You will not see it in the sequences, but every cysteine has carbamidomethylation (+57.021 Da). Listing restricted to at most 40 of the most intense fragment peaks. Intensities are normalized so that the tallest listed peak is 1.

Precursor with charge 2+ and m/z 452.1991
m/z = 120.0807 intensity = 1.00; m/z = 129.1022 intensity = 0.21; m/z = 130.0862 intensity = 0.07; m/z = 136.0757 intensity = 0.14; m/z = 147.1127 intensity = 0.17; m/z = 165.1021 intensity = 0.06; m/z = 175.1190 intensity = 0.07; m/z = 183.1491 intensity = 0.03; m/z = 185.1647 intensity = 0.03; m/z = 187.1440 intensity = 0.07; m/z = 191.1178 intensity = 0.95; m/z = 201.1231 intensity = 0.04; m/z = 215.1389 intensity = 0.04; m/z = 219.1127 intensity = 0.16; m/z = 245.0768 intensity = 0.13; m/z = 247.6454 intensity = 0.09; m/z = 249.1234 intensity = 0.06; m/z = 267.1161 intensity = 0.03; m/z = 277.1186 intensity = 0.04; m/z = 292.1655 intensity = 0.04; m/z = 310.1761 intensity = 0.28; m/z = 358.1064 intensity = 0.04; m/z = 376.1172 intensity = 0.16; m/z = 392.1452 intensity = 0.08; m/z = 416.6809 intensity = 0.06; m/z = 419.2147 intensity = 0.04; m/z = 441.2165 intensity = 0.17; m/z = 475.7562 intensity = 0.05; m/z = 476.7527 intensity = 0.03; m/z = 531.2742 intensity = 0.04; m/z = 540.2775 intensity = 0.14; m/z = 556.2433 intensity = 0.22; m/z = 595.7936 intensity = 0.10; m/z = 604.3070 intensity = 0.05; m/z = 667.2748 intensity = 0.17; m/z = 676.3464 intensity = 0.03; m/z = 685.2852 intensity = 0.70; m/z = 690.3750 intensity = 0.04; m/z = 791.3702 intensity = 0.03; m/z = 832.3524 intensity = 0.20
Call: AFEDMYK
Estimated probability: 0.99
Alternative assignments: none in contention
Calculated mass: 902.3844 Da
Precursor mass error: -0.8 ppm
Share of listed intensity explained: 83%
Protein match: Tudor domain-containing protein 7 (Tdrd7, Q8K1H1)
Position in protein: 352-358
Organism: Mus musculus
Fragment annotation: 147.1127 is y1, 310.1761 is y2, 441.2165 is y3, 556.2433 is y4, 685.2852 is y5, 832.3524 is y6, 416.6809 is y6++, 219.1127 is b2, 129.1022 is y1-H2O, 130.0862 is y1-NH3, 292.1655 is y2-H2O, 667.2748 is y5-H2O, 191.1178 is a2, 245.0768 is int. ED, 249.1234 is int. FE-CO, 277.1186 is int. FE, 358.1064 is int. EDM-H2O, 376.1172 is int. EDM, 392.1452 is int. FED, 120.0807 is imm(F), 136.0757 is imm(Y)

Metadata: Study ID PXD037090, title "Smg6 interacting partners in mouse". Species sampled: Mus musculus. Conditions of this sample: material: chromatoid body from testis; genotype: control (Smg6 floxed, Ngn3-Cre negative); extract: DDX4 immunoprecipitation (chromatoid body isolation). The proteins were cleaved with trypsin. Spectra were acquired by HCD fragmentation; the instrument was LTQ Orbitrap Elite.